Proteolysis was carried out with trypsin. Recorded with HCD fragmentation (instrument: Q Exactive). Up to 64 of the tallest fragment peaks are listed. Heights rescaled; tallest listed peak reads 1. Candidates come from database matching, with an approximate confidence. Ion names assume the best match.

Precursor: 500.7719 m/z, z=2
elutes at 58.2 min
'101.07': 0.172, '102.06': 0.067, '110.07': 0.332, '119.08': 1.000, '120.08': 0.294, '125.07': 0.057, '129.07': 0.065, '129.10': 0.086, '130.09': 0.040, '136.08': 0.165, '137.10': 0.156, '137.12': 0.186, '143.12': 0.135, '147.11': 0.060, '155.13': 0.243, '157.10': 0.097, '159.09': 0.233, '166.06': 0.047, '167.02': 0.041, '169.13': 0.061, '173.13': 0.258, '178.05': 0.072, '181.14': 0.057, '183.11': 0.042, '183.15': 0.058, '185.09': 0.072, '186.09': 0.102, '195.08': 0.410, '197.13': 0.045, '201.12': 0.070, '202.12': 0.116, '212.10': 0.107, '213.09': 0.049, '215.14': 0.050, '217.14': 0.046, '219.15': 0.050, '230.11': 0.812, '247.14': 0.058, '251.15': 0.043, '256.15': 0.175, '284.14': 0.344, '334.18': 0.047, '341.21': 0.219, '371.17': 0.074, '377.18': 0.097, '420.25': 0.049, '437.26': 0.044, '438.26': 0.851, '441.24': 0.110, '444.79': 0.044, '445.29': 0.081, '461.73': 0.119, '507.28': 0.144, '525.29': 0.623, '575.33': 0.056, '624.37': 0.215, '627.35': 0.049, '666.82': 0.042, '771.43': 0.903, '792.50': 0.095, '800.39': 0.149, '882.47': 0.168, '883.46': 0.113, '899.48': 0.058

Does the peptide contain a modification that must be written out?
Yes. What should be reported: a heavy SILAC label on K8.

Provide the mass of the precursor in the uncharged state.
Neutral mass = 2 × (m/z − 1.00728) = 999.529 Da.

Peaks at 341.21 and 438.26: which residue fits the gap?
That is a gap of 97.05, so it matches proline (P) (residue mass 97.05).

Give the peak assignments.
- 155.13: y1 +K[+8.0142]
- 341.21: y2 +W
- 438.26: y3 +P
- 525.29: y4 +S
- 624.37: y5 +V
- 771.43: y6 +F
- 899.48: y7 +Q
- 230.11: b2 +TQ
- 377.18: b3 +F
- 137.12: y1-H2O
- 420.25: y3-H2O
- 507.28: y4-H2O
- 882.47: y7-NH3
- 441.24: y7-H2O++
- 212.10: b2-H2O
- 213.09: b2-NH3
- 202.12: a2
- 157.10: SP-CO internal
- 185.09: SP internal
- 219.15: FV-CO internal
- 247.14: FV internal
- 256.15: PW-CO internal
- 284.14: PW internal
- 334.18: FVS internal
- 371.17: SPW internal
- 101.07: immonium Q
- 120.08: immonium F
- 159.09: immonium W

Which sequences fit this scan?
* TQFVSPWK[+8.0142] | 99%

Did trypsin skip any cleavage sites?
No missed cleavages.

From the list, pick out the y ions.
y1, y2, y3, y4, y5, y6 and y7.